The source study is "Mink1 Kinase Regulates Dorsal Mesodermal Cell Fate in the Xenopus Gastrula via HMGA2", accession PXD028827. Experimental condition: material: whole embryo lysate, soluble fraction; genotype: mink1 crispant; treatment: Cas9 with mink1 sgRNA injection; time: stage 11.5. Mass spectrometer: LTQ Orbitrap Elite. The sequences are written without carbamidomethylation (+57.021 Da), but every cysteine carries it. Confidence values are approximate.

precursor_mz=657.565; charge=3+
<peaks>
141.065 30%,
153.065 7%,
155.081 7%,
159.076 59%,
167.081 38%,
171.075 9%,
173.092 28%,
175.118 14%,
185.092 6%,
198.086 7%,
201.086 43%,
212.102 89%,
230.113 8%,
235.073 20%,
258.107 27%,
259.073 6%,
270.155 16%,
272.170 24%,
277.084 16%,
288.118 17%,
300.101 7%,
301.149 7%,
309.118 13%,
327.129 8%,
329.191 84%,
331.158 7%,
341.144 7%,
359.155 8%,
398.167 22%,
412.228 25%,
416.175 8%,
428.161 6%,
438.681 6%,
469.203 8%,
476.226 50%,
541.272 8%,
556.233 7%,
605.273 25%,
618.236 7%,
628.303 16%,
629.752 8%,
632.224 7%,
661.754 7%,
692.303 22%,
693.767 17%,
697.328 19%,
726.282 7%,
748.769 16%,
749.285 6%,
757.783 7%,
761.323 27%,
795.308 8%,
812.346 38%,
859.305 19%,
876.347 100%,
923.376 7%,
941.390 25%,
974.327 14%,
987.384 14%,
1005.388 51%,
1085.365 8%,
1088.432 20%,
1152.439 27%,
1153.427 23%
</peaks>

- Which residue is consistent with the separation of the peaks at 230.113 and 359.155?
  The observed gap, 129.042, agrees with the residue mass of glutamate (E), 129.043.

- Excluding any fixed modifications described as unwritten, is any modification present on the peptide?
  Yes. What should be reported: oxidation on M8, oxidation on M9, phosphorylation on S12 and oxidation on M15.

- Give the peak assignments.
  175.118 = y1 +R, 272.170 = y2 +P, 329.191 = y3 +G, 476.226 = y4 +M(ox), 605.273 = y5 +E, 692.303 = y6 +S, 859.305 = y7 +S(ph), 974.327 = y8 +D, 159.076 = b2 +AS, 230.113 = b3 +A, 359.155 = b4 +E, 416.175 = b5 +G, 412.228 = y4-CH4SO, 541.272 = y5-CH4SO, 628.303 = y6-CH4SO, 761.323 = y7-H3PO4, 795.308 = y7-CH4SO, 876.347 = y8-H3PO4, 438.681 = y8-H3PO4++, 1005.388 = y9-H3PO4, 1085.365 = y9-H2O, 757.783 = y14-H3PO4++, 141.065 = b2-H2O, 212.102 = b3-H2O, 341.144 = b4-H2O, 398.167 = b5-H2O, 469.203 = b6-H2O, 556.233 = b7-H2O, 331.158 = a4, 155.081 = internal GP, 173.092 = internal AE-CO, 201.086 = internal AE, 235.073 = internal SM(ox), 258.107 = internal AEG, 259.073 = internal M(ox)E-H2O, 277.084 = internal M(ox)E, 288.118 = internal SAE

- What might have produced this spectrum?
  ASAEGASM(ox)M(ox)EDS(ph)SEM(ox)GPR
Reliability: probable, 95%

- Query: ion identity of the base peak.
  m/z 876.347 is assigned as y8-H3PO4, that is, the last 8 residues (DSSEMGPR), charge 1+ after loss of phosphoric acid.

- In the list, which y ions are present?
  y1, y2, y3, y4, y5, y6, y7 and y8.

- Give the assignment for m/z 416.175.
  m/z 416.175: b5, the first 5 residues (ASAEG), charge 1+.